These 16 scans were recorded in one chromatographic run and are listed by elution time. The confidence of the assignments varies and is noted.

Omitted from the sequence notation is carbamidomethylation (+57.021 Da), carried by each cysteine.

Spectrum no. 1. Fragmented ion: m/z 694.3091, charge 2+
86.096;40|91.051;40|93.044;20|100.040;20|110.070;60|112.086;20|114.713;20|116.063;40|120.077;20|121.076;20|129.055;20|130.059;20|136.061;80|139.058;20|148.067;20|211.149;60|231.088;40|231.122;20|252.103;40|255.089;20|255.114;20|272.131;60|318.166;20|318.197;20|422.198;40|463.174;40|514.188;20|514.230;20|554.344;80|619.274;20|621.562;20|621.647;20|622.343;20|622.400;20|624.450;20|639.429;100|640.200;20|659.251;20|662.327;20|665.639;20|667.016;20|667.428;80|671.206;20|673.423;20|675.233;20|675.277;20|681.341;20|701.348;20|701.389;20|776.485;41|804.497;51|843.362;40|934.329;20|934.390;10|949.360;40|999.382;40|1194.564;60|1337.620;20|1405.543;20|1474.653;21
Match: unknown

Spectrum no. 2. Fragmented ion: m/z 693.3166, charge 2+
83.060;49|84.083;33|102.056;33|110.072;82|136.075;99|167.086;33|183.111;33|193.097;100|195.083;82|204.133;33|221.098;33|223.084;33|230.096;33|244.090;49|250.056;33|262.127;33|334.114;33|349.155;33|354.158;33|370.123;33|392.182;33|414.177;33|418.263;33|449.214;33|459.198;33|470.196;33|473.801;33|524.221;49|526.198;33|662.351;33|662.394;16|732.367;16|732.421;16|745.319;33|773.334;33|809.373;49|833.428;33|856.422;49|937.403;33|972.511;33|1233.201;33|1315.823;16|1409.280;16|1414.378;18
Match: GYEVQM(+15.99)SDEALK (prob. 85%); another sequence or form (prob. 15%)
Peak labels:
84.083: imm K-NH3
102.056: imm E
136.075: imm Y
193.097: a2
221.098: b2
449.214: b4
662.351: y6
972.511: y9-CH4SO

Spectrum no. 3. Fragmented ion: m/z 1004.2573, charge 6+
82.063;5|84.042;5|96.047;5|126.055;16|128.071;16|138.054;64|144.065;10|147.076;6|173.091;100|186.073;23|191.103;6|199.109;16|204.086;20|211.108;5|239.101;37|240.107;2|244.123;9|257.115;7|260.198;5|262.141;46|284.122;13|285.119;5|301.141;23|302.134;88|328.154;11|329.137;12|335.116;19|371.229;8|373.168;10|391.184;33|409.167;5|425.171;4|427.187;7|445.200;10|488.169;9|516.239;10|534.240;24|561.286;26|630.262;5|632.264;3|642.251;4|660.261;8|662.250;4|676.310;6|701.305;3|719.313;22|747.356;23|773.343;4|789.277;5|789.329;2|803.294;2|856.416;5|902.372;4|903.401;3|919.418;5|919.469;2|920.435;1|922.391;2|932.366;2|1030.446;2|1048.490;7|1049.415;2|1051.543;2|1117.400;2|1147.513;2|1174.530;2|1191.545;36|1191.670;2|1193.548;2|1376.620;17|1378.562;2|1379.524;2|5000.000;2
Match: no reliable match

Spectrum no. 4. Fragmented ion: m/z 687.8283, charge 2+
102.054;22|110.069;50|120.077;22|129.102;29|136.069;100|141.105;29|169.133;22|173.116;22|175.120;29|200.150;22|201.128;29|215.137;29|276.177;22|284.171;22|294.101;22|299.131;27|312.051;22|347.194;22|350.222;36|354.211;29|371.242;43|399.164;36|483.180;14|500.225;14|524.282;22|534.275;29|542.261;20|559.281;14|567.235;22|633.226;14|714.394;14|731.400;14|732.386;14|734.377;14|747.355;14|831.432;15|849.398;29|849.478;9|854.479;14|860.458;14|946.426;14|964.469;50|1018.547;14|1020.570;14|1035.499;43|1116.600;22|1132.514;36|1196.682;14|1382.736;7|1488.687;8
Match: LEPADDFSEPVR (prob. 95%)
Peak labels:
102.054: imm E
175.120: y1
215.137: a2
354.211: y3-NH3
371.242: y3
734.377: y6
831.432: y7-H2O
849.398: y7
946.426: y8-H2O
964.469: y8
1035.499: y9
1132.514: y10

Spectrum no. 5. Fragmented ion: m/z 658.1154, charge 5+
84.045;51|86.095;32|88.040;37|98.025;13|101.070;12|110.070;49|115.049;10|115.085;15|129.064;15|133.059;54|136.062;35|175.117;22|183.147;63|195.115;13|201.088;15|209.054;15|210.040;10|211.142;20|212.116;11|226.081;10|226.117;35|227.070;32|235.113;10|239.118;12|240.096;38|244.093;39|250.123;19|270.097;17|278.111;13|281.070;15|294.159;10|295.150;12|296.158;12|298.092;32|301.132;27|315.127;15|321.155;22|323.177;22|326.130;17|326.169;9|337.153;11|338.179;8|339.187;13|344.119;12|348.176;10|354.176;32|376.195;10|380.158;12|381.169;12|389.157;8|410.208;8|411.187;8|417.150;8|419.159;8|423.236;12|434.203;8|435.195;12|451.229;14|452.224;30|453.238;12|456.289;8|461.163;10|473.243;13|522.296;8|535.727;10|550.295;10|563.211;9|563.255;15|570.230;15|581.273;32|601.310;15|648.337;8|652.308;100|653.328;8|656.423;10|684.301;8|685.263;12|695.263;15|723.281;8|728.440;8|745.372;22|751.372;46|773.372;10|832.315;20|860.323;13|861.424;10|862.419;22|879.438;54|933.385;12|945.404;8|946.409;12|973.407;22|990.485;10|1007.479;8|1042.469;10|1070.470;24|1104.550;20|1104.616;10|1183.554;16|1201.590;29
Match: unknown
Several fragments fit a peptide of similar m/z: DQPIFDYHCHLPPQQVAENYR, charge 4, m/z 657.56; its peaks: y1 175.117, b2 244.093, y2 338.179, y3 452.224, y4 581.273, y5 652.308, y6 751.372, y7 879.438, y8 1007.479, y9 1104.550, y10 1201.590

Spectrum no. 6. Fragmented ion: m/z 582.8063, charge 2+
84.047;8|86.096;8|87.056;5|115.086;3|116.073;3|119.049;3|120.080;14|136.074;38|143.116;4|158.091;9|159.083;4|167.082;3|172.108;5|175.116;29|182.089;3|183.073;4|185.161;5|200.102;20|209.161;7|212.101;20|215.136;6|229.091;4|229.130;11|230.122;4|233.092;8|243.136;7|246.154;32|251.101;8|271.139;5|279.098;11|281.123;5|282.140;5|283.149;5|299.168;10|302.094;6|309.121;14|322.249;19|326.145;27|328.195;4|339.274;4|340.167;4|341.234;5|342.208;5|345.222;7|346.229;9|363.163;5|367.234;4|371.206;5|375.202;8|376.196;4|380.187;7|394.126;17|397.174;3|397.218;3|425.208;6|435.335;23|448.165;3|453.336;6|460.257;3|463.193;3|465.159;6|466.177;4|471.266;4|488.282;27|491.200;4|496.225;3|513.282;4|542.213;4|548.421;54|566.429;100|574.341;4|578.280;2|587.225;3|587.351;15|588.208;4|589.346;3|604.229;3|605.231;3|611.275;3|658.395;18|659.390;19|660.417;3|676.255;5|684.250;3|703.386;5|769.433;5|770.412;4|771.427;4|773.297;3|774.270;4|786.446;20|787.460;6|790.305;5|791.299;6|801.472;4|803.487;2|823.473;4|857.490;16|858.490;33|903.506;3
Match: none found
Several fragments fit a peptide of similar m/z: YDDAPNNVAQAVIEAR, charge 3, m/z 582.62; its peaks: y1 175.116, y2 246.154, b2 279.098, y3 375.202, b3 394.126, b4 465.159, y4 488.282, y5 587.351, y6 658.395, b6 676.255, y7 786.446, b7 790.305, y8 857.490

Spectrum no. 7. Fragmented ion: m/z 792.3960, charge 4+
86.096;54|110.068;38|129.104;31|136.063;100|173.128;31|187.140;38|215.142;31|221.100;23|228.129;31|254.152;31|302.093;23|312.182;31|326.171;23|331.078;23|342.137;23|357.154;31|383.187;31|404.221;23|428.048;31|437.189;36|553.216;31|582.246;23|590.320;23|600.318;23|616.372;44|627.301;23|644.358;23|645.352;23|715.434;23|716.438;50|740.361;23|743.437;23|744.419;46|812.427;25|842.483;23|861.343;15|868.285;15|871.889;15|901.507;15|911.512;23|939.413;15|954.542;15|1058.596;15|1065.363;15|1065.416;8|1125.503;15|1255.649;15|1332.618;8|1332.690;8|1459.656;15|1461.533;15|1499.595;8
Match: INVFLGALAGGLYIGM(+15.99)SYGAGGGICEAYIDK (prob. 60%); another sequence or form (prob. 40%)
Peak labels:
86.096: imm L/I
129.104: y1-H2O
228.129: b2
616.372: a6
627.301: y12(2+)
644.358: b6
715.434: b7
939.413: y18(2+)
1125.503: y10

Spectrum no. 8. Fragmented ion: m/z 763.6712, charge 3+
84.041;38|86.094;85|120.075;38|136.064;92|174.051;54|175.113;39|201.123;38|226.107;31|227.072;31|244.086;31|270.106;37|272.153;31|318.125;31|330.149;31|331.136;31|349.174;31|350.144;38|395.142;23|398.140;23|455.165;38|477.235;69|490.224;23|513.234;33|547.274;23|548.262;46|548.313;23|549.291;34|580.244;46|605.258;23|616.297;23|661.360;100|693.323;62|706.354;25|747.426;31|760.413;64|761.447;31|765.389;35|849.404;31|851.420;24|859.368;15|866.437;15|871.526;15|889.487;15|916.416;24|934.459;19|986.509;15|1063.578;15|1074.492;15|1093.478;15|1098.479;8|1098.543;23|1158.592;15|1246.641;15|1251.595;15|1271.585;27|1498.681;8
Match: unassigned

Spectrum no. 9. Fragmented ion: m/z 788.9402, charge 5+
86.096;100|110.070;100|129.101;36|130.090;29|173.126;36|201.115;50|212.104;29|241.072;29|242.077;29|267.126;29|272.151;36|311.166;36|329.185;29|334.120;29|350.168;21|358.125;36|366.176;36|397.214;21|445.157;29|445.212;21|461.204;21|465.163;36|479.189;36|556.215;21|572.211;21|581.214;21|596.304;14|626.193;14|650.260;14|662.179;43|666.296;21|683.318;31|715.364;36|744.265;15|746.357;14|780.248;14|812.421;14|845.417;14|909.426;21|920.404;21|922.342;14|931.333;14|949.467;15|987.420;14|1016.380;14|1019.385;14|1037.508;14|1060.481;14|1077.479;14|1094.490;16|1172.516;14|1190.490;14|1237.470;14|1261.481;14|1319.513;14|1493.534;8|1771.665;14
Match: unknown

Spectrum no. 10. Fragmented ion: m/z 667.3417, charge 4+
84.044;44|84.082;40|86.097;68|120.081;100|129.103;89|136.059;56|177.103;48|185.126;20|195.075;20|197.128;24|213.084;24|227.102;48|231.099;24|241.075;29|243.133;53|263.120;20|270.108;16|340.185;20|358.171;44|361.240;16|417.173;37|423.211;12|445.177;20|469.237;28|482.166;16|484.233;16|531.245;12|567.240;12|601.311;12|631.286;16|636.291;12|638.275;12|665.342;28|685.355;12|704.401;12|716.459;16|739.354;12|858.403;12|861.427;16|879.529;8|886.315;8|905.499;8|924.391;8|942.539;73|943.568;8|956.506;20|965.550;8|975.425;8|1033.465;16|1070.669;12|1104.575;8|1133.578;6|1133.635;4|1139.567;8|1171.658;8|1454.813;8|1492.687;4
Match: none found

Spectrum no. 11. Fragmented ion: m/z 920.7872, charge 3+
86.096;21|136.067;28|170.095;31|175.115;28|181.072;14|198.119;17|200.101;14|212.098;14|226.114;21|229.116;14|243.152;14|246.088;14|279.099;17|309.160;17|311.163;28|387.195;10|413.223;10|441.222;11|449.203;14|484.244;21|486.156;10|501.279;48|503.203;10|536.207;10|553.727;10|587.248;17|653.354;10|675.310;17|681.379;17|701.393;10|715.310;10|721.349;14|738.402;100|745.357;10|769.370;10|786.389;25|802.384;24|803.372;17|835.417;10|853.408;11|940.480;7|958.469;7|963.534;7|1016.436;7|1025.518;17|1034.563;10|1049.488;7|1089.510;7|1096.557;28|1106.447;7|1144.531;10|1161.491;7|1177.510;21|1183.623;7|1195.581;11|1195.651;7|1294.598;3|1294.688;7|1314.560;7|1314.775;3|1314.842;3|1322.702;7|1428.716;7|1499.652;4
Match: unidentified

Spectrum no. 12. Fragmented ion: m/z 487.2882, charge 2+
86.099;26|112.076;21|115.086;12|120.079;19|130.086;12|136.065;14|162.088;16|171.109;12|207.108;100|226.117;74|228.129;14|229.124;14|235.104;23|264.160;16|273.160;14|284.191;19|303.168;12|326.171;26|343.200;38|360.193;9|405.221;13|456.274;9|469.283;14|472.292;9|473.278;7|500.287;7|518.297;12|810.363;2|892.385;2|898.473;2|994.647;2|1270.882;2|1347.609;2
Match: SFIGLLPQV (prob. 90%)
Peak labels:
86.099: imm L/I
120.079: imm F
171.109: internal-IG
207.108: a2
226.117: internal-PQ
229.124: y2-NH3
235.104: b2
284.191: internal-IGL
326.171: y3-NH3
343.200: y3
405.221: b4
456.274: y4
500.287: b5-H2O
518.297: b5

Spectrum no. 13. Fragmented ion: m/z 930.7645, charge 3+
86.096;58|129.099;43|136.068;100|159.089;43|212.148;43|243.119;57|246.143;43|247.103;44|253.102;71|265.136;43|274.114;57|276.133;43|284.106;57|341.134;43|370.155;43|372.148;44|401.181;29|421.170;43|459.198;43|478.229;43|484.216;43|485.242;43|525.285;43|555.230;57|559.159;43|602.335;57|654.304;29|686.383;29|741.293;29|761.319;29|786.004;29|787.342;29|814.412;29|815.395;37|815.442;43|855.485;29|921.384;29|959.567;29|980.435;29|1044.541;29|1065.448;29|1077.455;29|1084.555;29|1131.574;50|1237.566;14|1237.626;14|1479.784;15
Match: not identified

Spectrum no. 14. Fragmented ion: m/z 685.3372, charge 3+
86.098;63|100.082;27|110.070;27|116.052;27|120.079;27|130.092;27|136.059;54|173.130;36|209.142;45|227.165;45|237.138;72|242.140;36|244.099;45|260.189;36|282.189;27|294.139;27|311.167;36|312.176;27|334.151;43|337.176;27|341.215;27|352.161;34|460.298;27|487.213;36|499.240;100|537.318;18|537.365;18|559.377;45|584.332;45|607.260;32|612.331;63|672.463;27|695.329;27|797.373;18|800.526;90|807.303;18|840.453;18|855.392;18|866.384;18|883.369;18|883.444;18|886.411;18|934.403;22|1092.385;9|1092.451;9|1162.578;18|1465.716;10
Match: none found

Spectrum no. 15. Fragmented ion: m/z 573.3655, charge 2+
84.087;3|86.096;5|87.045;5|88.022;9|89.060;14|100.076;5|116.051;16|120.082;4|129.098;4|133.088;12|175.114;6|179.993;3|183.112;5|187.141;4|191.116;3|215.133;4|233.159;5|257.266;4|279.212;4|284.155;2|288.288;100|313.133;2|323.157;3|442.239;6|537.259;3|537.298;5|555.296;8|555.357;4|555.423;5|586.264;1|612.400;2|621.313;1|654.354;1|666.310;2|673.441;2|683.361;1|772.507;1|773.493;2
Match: no confident match

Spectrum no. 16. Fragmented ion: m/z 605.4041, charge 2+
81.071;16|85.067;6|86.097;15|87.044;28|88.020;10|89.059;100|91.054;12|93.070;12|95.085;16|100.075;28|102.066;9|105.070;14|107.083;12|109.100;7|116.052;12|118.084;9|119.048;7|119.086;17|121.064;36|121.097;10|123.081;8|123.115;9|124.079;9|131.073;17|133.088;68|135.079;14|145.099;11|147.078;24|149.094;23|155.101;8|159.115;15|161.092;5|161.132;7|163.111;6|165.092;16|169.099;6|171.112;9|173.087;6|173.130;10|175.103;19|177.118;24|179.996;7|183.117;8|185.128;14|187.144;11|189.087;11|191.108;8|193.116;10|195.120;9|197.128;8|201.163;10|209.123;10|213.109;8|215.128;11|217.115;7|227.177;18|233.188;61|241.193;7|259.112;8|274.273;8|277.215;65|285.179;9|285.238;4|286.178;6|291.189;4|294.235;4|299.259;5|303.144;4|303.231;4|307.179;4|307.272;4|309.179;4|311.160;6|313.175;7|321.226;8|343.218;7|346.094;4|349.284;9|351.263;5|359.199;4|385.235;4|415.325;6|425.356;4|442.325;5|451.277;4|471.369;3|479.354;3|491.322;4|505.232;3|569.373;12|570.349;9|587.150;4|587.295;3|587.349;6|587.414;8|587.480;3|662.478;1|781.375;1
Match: no confident match

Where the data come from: Digested with trypsin.